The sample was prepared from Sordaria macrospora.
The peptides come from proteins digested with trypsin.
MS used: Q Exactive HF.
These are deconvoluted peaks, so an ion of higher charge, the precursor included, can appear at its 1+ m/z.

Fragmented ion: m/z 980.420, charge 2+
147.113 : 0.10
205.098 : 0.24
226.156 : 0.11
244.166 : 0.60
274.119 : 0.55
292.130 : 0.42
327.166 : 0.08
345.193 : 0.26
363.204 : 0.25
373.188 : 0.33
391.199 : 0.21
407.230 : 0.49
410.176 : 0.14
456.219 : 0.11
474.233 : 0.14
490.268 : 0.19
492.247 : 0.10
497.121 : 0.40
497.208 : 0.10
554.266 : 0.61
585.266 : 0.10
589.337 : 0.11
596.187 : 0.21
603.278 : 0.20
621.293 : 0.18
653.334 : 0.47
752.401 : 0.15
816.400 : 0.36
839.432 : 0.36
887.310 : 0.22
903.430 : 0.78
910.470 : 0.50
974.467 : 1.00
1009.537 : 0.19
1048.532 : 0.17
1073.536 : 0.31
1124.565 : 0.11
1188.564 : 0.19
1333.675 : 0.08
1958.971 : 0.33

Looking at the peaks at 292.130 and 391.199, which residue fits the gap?
Observed 99.069, residue mass 99.068, matched to valine (V).

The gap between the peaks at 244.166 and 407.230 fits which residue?
The spacing comes out at 163.064. That corresponds to tyrosine (Y), residue mass 163.063.

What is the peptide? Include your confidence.
1. FGSVTEC(+47.98)DVASYVM(+15.99)YPK (confidence 90%)

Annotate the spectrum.
y1 = 147.11, b2 = 205.10, y2-H2O = 226.16, y2 = 244.17, b3-H2O = 274.12, b3 = 292.13, a4 = 363.20, b4-H2O = 373.19, b4 = 391.20, y3 = 407.23, internal-YVM(+15.99) = 410.18, b5-H2O = 474.23, y4-CH4SO = 490.27, b5 = 492.25, internal-TEC(+47.98)D = 497.12, internal-SYVM(+15.99) = 497.21, y4 = 554.27, y5-CH4SO = 589.34, b6-H2O = 603.28, b6 = 621.29, y5 = 653.33, y6-CH4SO = 752.40, y6 = 816.40, y7-CH4SO = 839.43, b8 = 887.31, y7 = 903.43, y8-CH4SO = 910.47, y8 = 974.47, y9-CH4SO = 1009.54, y9 = 1073.54, y10-CH4SO = 1124.57, y10 = 1188.56

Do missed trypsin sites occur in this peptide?
Zero.

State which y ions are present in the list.
y1, y2, y3, y4, y5, y6, y7, y8, y9 and y10.

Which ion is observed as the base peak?
At m/z 974.467: y8, corresponding to the last 8 residues (ASYVMYPK), charge 1+.